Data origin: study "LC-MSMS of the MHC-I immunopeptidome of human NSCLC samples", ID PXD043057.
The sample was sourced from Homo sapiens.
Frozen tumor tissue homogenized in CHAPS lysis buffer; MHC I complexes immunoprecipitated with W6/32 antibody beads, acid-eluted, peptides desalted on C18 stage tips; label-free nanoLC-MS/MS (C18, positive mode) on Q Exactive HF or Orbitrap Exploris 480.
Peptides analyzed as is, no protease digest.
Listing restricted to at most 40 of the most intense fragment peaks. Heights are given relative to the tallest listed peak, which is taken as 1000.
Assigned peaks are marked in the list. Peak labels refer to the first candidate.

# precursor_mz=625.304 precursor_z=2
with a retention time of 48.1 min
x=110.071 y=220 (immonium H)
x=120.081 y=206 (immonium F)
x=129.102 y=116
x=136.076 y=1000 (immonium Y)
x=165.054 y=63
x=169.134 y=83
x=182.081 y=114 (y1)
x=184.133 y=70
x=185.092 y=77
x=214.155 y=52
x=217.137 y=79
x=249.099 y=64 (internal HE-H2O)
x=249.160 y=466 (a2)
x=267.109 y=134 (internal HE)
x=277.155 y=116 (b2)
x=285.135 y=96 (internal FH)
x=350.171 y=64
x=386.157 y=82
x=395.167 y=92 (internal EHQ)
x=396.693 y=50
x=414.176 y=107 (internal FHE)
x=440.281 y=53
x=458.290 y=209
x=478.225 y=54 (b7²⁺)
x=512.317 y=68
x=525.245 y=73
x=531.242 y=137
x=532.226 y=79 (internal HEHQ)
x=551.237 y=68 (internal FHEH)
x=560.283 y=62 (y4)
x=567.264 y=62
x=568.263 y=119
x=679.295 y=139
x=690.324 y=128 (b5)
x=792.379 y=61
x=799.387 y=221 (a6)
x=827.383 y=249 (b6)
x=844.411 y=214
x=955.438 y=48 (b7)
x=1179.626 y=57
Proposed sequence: YLFHEHQLY (prob. 99%)
Mods: none
Chemical formula: C61H80N14O15
Theoretical neutral mass: 1248.5928 Da
Share of listed intensity explained: 65%
Backbone bonds with an ion: 5 of 8
Protein's organism: Homo sapiens
Neutral mass: 1248.593 Da
Residues whose order the peaks leave open: Y1-L2, F3-E5